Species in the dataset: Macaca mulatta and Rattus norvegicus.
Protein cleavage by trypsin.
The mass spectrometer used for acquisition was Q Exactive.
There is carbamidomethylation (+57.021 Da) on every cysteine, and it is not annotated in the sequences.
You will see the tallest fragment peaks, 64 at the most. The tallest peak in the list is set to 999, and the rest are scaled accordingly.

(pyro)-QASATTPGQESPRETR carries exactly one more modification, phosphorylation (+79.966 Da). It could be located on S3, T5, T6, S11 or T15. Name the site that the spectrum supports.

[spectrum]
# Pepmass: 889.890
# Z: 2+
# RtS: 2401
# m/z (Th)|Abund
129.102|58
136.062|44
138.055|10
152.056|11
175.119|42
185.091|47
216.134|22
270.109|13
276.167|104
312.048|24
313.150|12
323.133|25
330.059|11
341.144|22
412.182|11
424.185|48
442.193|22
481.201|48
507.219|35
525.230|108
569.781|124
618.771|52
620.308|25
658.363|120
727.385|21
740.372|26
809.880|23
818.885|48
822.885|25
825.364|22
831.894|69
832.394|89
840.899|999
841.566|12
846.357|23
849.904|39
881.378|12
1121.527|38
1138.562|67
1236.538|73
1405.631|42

The observation of y2 at 276.167 and y5 at 658.363 is consistent with S11 and inconsistent with T15. The observation of y10^2 at 618.771 and y10 at 1236.538 is consistent with S11 and inconsistent with T6. b5 at 442.193, y10^2 at 618.771 and y10 at 1236.538 can be explained by S11 but not by T5. Answer: S11 ((pyro)-QASATTPGQES(ph)PRETR).

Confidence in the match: confident
Peak annotations:
| m/z | ion |
|---|---|
| 175.119 | y1 |
| 270.109 | b3 |
| 276.167 | y2 |
| 313.150 | a4 |
| 323.133 | b4-H2O |
| 341.144 | b4 |
| 412.182 | internal PGQE |
| 424.185 | b5-H2O |
| 442.193 | b5 |
| 525.230 | b6-H2O |
| 569.781 | y10-H3PO4^2 |
| 618.771 | y10^2 |
| 620.308 | y11-H3PO4^2 |
| 658.363 | y5 |
| 727.385 | y6-H3PO4 |
| 840.899 | prec-H3PO4^2 |
| 881.378 | prec-NH3^2 |
| 1138.562 | y10-H3PO4 |
| 1236.538 | y10 |
| 1405.631 | b14-H3PO4 |